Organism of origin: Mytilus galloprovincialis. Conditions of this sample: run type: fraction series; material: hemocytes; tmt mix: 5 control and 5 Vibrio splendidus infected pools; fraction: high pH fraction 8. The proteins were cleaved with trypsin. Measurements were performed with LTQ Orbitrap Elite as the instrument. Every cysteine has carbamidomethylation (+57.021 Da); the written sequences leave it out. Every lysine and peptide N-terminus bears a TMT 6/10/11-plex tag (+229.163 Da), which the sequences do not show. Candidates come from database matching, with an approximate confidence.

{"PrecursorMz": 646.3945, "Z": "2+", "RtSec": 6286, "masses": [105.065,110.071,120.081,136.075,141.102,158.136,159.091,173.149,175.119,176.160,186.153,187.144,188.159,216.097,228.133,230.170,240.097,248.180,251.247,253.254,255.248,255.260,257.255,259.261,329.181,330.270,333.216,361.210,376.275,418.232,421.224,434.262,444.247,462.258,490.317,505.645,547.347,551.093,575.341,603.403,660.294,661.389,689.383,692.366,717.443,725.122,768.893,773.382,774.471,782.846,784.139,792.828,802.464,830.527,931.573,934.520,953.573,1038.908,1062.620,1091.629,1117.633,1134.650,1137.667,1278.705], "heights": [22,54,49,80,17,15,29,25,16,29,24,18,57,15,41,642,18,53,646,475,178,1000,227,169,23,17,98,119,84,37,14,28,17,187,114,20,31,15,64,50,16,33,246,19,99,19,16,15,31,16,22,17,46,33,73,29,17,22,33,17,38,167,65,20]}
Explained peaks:
376.275 → y1
490.317 → y2
603.403 → y3
717.443 → y4
830.527 → y5
931.573 → y6
361.210 → b1
462.258 → b2
575.341 → b3
689.383 → b4
802.464 → b5
444.247 → b2-H2O
333.216 → a1
434.262 → a2
547.347 → a3
661.389 → a4
774.471 → a5
329.181 → TLN internal
230.170 → cleaved tag
Proposed sequence: MTLNINK - very high
Theoretical neutral mass: 1290.7735 Da
Error: +0.7 ppm
Bond coverage: 6 of 6
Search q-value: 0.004
Source protein: Integrin beta (MGAL_10B063818, A0A8B6D8N2)
Precursor neutral mass: 1290.774 Da